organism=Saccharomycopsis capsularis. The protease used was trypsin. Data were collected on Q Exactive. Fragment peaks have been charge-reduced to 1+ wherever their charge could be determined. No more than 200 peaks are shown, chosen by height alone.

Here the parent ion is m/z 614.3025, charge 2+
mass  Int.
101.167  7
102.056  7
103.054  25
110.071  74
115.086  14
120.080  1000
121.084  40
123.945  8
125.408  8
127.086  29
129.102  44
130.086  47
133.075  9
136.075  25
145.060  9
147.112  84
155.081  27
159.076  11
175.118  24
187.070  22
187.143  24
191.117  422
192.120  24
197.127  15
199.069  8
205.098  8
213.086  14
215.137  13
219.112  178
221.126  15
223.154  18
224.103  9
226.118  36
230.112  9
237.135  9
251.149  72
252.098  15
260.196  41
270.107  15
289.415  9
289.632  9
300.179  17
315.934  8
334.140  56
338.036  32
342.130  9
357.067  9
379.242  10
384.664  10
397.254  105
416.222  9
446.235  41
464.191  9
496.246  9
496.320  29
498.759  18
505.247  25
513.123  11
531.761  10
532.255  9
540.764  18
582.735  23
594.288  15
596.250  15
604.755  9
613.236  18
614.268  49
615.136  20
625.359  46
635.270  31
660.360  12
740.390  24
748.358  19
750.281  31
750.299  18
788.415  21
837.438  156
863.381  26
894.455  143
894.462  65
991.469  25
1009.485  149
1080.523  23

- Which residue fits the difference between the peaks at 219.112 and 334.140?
  The gap amounts to 115.028; the matching residue is aspartate (D) at residue mass 115.027.

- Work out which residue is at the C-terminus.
  K, lysine.

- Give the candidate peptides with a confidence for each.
  FADGPDEVHLK
How sure: confident

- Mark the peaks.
  * 102.056 = immonium E
* 110.071 = immonium H
* 120.080 = immonium F
* 121.084 = immonium F 13C
* 127.086 = internal-GP-CO
* 129.102 = y1-H2O
* 130.086 = y1-NH3
* 147.112 = y1
* 155.081 = internal-GP
* 159.076 = internal-AD-CO
* 187.070 = internal-AD
* 191.117 = a2
* 192.120 = a2 13C
* 213.086 = internal-PD
* 219.112 = b2
* 223.154 = internal-HL-CO
* 237.135 = internal-VH
* 251.149 = internal-HL
* 260.196 = y2
* 270.107 = internal-DGP
* 334.140 = b3
* 342.130 = internal-PDE
* 379.242 = y3-H2O
* 397.254 = y3
* 496.246 = y9-H2O++
* 496.320 = y4
* 505.247 = y9++
* 531.761 = y10-H2O++
* 532.255 = y10-NH3++
* 540.764 = y10++
* 625.359 = y5
* 740.390 = y6
* 837.438 = y7
* 894.462 = y8
* 991.469 = y9-H2O
* 1009.485 = y9
* 1080.523 = y10

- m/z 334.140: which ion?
  The annotation at m/z 334.140 is b3, which stands for the first 3 residues (FAD), charge 1+.

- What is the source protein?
  Acyl-CoA dehydrogenase (DASC09_033330, A0AAV5QMK2, Saccharomycopsis crataegensis), residues 416 to 426.

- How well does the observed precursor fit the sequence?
  Taking 614.3039 as the calculated m/z, the error equals -2.2 ppm.

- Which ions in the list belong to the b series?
  b2 and b3.